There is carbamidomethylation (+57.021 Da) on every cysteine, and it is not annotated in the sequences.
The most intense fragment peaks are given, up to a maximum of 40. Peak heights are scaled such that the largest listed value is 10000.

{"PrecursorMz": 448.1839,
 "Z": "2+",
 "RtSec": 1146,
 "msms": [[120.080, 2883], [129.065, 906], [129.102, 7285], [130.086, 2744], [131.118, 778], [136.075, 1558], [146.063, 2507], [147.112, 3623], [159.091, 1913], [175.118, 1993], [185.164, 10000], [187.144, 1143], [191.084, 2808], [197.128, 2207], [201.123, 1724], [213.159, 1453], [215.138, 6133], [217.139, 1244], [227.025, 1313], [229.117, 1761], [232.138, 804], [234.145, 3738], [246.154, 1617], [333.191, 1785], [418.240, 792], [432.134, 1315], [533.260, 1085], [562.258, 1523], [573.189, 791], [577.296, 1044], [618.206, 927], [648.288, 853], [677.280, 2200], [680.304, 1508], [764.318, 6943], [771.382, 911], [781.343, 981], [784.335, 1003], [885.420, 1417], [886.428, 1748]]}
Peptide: MSDDNWK
Confidence in the match: 0.98
Calculated mass: 894.3542 Da
Error: -1.0 ppm
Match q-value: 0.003
Source protein: Paternally-expressed gene 3 protein (PEG3, Q9GZU2)
Species: Homo sapiens
Measured neutral mass: 894.353 Da
Order not shown by the fragments: D4-N5
Labelled peaks:
y1-H2O	129.102
y1-NH3	130.086
y1	147.112
imm. W	159.091
a2	191.084
y2	333.191
int(SDDN)	432.134
y4	562.258
y5	677.280
y6	764.318

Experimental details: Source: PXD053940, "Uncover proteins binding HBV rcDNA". Sample species: Homo sapiens. Sample conditions: strain: HepG2-NTCP-K7; material: cell extract; time: 5 min; extract: streptavidin bead pull-down, urea elution. Proteins were proteolysed with trypsin. Spectra were acquired by HCD fragmentation; the instrument was Orbitrap Exploris 480.